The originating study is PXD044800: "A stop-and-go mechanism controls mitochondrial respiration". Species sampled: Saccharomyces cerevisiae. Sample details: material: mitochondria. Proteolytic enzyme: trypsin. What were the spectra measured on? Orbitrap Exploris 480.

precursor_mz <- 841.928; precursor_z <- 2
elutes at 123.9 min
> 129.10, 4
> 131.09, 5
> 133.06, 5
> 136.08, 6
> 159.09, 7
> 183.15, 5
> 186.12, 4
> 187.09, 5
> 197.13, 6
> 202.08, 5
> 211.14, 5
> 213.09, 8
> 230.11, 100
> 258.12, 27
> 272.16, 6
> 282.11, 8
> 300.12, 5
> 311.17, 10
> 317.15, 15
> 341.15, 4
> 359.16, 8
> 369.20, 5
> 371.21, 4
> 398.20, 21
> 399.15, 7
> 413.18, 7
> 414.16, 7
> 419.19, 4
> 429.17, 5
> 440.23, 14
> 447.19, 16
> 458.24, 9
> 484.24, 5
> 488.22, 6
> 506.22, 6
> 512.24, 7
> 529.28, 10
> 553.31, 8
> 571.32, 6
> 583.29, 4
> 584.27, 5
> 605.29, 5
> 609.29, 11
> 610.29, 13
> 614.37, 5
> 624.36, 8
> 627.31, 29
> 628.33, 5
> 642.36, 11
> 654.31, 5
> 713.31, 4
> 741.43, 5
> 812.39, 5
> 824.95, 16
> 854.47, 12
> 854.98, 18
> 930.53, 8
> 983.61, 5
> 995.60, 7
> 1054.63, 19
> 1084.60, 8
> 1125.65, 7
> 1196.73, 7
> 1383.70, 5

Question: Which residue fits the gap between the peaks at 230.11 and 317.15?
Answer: Spacing 87.04 -> serine (S), residue mass 87.03.

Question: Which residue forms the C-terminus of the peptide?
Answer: N, that is, asparagine.

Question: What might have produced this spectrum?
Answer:
  AWISLAVEGEPVNSPN, probability 0.90

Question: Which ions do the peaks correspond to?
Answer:
133.06 → y1
159.09 → Imm-W
197.13 → internal PV
202.08 → internal NS
213.09 → y2-17
230.11 → y2
258.12 → b2
300.12 → y3-17
311.17 → internal PVN
317.15 → y3
371.21 → b3
398.20 → internal PVNS
413.18 → y4-18
414.16 → y4-17
440.23 → b4-18
458.24 → b4
553.31 → b5-18
571.32 → b5
609.29 → y6-18
610.29 → y6-17
614.37 → a6
624.36 → b6-18
627.31 → y6
642.36 → b6
741.43 → b7

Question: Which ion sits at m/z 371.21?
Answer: The annotation at m/z 371.21 is b3, which stands for the first 3 residues (AWI), charge 1+.

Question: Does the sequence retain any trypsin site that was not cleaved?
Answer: It has none.

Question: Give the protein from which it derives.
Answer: Cytochrome b-c1 complex subunit 1, mitochondrial (COR1, P07256), residues 259 to 274.

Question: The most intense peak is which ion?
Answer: m/z 230.11 is y2: the last 2 residues (PN), charge 1+.